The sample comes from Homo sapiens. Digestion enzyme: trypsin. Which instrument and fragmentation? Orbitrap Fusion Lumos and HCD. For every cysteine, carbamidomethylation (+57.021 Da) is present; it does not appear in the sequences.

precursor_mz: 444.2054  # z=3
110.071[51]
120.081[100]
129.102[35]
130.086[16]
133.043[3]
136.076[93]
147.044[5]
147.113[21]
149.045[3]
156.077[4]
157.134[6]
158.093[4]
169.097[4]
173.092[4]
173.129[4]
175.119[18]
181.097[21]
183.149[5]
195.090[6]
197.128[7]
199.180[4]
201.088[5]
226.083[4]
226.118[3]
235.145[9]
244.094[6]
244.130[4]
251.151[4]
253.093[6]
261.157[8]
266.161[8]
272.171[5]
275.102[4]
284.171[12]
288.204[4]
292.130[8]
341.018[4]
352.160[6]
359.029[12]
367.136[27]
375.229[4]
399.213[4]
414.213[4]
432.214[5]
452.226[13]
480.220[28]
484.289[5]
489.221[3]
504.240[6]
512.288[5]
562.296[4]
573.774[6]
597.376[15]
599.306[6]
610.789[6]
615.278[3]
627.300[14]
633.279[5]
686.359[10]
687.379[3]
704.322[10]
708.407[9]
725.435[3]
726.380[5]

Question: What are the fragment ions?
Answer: y1 147.113, y2 261.157, y4 504.240, y5 633.279, y6 704.322, b2 195.090, b4 367.136, b5 480.220, y1-H2O 129.102, y1-NH3 130.086, y2-NH3 244.130, y5-H2O 615.278, a5 452.226, internal AE-CO 173.092, internal AE 201.088, internal EN-H2O 226.083, internal EN 244.094, H immonium 110.071, F immonium 120.081

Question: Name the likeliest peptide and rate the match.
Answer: HGGDLFAENENK
Confidence: 99%

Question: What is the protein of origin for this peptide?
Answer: Ankyrin repeat and IBR domain-containing protein 1 (ANKIB1, Q9P2G1), residues 167 to 178.

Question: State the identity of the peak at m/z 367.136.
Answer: The signal at m/z 367.136 corresponds to b4, namely the first 4 residues (HGGD), charge 1+.

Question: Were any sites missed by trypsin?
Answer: No, none.